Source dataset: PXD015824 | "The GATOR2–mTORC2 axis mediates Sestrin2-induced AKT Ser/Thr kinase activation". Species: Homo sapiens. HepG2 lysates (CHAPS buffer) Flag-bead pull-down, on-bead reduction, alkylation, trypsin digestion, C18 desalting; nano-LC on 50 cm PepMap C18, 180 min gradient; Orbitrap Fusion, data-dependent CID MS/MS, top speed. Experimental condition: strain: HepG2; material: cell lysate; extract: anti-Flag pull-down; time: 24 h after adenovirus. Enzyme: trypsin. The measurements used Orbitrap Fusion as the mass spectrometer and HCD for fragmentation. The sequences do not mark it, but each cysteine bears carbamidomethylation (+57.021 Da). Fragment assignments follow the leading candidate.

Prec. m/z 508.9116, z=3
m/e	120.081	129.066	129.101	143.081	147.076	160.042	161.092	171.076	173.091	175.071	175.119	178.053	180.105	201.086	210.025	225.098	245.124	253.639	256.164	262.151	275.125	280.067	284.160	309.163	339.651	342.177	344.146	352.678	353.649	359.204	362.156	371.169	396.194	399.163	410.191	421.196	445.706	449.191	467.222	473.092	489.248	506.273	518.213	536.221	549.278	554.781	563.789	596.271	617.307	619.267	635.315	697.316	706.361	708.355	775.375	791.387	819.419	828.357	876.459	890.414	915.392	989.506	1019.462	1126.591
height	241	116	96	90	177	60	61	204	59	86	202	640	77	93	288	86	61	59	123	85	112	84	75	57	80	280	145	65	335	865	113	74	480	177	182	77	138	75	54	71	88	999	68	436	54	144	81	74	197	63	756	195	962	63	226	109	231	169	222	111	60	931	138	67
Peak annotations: 175.119 = y1, 506.273 = y4, 253.639 = y4^2, 635.315 = y5, 706.361 = y6, 619.267 = b5, 353.649 = b6^2, 410.191 = b7^2, 890.414 = b8, 445.706 = b8^2, 1019.462 = b9, 489.248 = y4-NH3, 245.124 = y4-NH3^2, 617.307 = y5-H2O, 309.163 = y5-H2O^2
Possible sequences:
  QSCRSSLAELM(ox)AR | 99%
Molecular formula: C59H105N21O22S2
Calculated mass: 1523.7184 Da
Error: -3.6 ppm
Explained intensity: 34%
Cleavages seen: 6 of 12
Source protein: Protein WWC3 (WWC3, Q9ULE0)
Location: 1076-1088
Species: Homo sapiens
Neutral mass: 1523.713 Da